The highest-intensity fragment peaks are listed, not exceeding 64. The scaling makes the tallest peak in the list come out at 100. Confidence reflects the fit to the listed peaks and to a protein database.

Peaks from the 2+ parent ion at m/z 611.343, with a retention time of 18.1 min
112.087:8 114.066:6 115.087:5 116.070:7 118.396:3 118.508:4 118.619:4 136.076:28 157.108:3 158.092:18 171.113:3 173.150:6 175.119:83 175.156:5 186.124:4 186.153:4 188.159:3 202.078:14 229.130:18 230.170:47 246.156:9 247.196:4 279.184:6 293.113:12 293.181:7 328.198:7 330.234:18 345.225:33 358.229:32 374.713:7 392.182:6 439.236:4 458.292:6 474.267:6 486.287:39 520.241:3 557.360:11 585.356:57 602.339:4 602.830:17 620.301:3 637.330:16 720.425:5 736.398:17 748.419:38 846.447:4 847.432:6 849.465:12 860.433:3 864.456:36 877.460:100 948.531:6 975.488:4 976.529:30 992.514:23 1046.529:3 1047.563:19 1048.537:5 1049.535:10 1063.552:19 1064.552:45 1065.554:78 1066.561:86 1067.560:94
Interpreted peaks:
175.119 → y1 +R
246.156 → y2 +A
345.225 → y3 +V
474.267 → y4 +E
637.330 → y5 +Y
736.398 → y6 +V
864.456 → y7 +Q
358.229 → b1 +[TMT6plex]-Q
486.287 → b2 +Q
585.356 → b3 +V
748.419 → b4 +Y
877.460 → b5 +E
976.529 → b6 +V
1047.563 → b7 +A
157.108 → y1-H2O
158.092 → y1-NH3
229.130 → y2-NH3
328.198 → y3-NH3
620.301 → y5-NH3
846.447 → y7-H2O
847.432 → y7-NH3
860.433 → b5-NH3
330.234 → a1
458.292 → a2
557.360 → a3
720.425 → a4
849.465 → a5
948.531 → a6
602.339 → parent-H2O++
602.830 → parent-NH3++
171.113 → internal VA
293.113 → internal YE
392.182 → internal VYE
520.241 → internal QVYE
112.087 → immonium R-NH3
136.076 → immonium Y
230.170 → tag ion
Possible sequences: {"[TMT6plex]-QQVYEVAR": 0.99}
Elemental formula: C51[13C]4H89N14[15N]O16 | Calculated mass: 1220.6716 Da | Bond coverage: 7 of 7 | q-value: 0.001 | Protein: MGMT family protein (EU348_06375, A0A411DKD6)

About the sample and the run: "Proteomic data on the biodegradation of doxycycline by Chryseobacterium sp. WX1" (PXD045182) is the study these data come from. Sample from Chryseobacterium sp. P567. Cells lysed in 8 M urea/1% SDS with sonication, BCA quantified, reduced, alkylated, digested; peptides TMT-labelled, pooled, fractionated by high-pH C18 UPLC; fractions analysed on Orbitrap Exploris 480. Experimental condition: strain: WX1; material: cells; time: 24 h; medium: doxycycline degradation medium. Proteins were cut into peptides with trypsin. MS2 spectra: HCD, acquired on Orbitrap Exploris 480.